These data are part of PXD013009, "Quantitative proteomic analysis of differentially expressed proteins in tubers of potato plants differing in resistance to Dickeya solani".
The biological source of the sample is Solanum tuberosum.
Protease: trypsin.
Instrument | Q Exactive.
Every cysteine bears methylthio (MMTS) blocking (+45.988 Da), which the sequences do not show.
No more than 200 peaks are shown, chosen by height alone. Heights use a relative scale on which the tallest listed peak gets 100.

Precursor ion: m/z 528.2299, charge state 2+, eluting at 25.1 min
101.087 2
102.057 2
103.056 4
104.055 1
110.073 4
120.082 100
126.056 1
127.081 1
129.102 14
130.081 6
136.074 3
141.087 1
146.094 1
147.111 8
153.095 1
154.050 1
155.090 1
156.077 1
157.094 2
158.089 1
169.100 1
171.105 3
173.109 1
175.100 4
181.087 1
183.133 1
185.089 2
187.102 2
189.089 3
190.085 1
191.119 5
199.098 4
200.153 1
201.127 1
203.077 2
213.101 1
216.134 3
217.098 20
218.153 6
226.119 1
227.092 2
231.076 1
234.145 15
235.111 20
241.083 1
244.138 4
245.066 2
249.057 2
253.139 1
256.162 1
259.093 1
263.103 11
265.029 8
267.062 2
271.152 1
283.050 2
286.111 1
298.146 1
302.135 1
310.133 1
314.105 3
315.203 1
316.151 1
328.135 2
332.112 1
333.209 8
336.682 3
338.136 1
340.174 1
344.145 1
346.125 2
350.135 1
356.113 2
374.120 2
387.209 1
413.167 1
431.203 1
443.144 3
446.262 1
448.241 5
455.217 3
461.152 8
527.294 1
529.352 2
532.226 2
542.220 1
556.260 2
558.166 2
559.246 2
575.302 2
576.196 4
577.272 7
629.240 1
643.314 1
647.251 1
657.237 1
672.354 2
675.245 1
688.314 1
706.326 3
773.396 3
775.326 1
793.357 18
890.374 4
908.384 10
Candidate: FDSEEDVSK (prob. 0.99)
Modifications: none
Error: -0.2 ppm
Matched intensity: 51%
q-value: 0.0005
From protein: Probable 6-phosphogluconolactonase (KY290_028054, A0ABQ7UIM3)
Position in protein: 13-21
Measured neutral mass: 1054.445 Da
Order not fixed by the main ion series: D6-V7
Interpreted peaks: 120.08 (immonium F) | 129.10 (y1-H2O+) | 147.11 (y1+) | 216.13 (y2-H2O+) | 234.15 (y2+) | 241.08 (internal-EE-H2O) | 259.09 (internal-EE) | 263.10 (b2+) | 302.14 (internal-DVS) | 315.20 (y3-H2O+) | 344.15 (internal-EDV) | 346.13 (internal-SEE) | 350.14 (b3+) | 374.12 (internal-EED) | 448.24 (y4+) | 461.15 (internal-DSEE) | 688.31 (y6-H2O+) | 706.33 (y6+) | 793.36 (y7+) | 890.37 (y8-H2O+) | 908.38 (y8+)